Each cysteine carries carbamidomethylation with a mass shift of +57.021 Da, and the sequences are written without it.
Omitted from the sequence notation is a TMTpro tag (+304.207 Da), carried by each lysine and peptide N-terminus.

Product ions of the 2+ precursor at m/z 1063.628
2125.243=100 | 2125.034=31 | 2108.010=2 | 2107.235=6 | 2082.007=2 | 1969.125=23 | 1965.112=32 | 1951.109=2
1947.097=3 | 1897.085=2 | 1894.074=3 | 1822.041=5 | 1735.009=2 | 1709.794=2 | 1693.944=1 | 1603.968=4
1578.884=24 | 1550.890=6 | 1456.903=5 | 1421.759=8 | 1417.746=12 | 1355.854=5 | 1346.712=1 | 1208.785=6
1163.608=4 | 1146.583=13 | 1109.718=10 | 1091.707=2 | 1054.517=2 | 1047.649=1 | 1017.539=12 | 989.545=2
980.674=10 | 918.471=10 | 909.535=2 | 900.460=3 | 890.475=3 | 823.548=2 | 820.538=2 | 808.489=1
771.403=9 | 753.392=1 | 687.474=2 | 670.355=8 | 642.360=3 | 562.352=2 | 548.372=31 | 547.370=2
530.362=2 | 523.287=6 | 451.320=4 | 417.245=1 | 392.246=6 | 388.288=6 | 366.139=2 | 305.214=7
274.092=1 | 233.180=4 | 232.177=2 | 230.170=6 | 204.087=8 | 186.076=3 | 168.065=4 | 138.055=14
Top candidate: SMFTFVEKPK
Conf.: confident
Molecular formula: C81[13C]21H163N15[15N]6O24S
Monoisotopic mass: 2125.2427 Da
Intensity explained: 39%
Backbone bonds with an ion: 9 of 9
Protein match: Synaptopodin (Synpo, Q9Z327)
Species: Rattus norvegicus
Peaks accounted for: 305.214: cleaved tag | 392.246: b1 | 451.320: y1 | 523.287: b2 | 530.362: y2-H2O | 548.372: y2 | 642.360: a3 | 670.355: b3 | 753.392: b4-H2O | 771.403: b4 | 808.489: int(FVEK) | 890.475: a5 | 900.460: b5-H2O | 918.471: b5 | 980.674: y3 | 989.545: a6 | 1017.539: b6 | 1091.707: y4-H2O | 1109.718: y4 | 1146.583: b7 | 1208.785: y5 | 1355.854: y6 | 1456.903: y7 | 1550.890: a8 | 1578.884: b8 | 1603.968: y8 | 1735.009: y9

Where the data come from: The material is from Rattus norvegicus. Experimental condition: material: hippocampus; time: aged (70 weeks old at start); tmt mix: ethanol gavage and water gavage rats; fraction: 22. Protease for the digest: trypsin. Instrument used: Q Exactive HF.